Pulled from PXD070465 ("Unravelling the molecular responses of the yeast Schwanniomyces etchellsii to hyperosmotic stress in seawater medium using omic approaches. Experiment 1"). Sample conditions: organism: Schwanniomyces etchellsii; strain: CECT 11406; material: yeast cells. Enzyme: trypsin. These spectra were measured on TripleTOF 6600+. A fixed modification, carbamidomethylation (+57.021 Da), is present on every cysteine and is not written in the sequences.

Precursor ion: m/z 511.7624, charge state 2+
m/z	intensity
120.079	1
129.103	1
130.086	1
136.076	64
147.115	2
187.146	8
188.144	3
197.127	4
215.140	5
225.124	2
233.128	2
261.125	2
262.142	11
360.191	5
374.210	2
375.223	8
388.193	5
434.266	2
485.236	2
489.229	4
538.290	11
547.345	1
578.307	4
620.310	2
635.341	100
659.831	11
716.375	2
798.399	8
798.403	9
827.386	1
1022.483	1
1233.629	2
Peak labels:
129.103 → y1-H2O
130.086 → y1-NH3
136.076 → Imm-Y
147.115 → y1
197.127 → a2
225.124 → b2
233.128 → YP-CO internal
261.125 → YP internal
262.142 → y2
360.191 → a3
374.210 → LYP internal
375.223 → y3
388.193 → b3
485.236 → b4
538.290 → y4
635.341 → y5
798.403 → y6
Call: (-17.03)-QLYPYIDK, 99%
Modified residues: cyclisation to pyroglutamate on the N-terminus; Cleavages seen: 6 of 7; Order not fixed by the main ion series: Q1-L2